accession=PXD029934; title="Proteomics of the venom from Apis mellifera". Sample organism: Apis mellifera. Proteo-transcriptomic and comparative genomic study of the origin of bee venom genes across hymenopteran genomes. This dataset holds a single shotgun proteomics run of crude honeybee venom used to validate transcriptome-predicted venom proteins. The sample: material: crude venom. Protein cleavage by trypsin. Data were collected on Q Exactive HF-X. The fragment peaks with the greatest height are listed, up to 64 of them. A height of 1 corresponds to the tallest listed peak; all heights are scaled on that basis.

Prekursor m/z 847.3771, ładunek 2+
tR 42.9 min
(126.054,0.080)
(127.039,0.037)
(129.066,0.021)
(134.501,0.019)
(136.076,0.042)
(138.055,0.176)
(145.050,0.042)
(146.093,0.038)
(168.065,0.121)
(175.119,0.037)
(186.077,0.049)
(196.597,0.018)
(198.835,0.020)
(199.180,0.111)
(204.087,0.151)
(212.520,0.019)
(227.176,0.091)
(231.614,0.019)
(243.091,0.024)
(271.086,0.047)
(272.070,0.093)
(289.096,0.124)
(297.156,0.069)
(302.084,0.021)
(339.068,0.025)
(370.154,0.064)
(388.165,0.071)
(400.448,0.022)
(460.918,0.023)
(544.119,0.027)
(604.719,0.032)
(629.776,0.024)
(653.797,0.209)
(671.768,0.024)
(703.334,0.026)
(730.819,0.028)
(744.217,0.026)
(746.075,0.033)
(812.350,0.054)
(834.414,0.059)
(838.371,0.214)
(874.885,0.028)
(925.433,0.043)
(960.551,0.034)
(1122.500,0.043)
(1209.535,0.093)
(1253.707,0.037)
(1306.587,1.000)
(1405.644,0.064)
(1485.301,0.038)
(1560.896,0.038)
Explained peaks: y1 +R 175.12, y7 834.41, y9 +C(cam)Q 1122.50, y10 +S 1209.54, y11 +P 1306.59, y11^2 653.80, y12 +V 1405.64, y12^2 703.33, b2 +QC(cam) 289.10, b3 +V 388.17, b2-H2O 271.09, b2-NH3 272.07, b3-H2O 370.15, prec-H2O^2 838.37, int LL-CO 199.18, int LL 227.18
Top hit: QC(cam)VPSC(cam)QC(cam)ESGLLR (confidence 0.90)
Elemental formula: C66H112N22O24S3
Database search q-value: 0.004
Taxon: Apis mellifera
Order taken from the database: Q1-C2, C6-Q7, C8-L13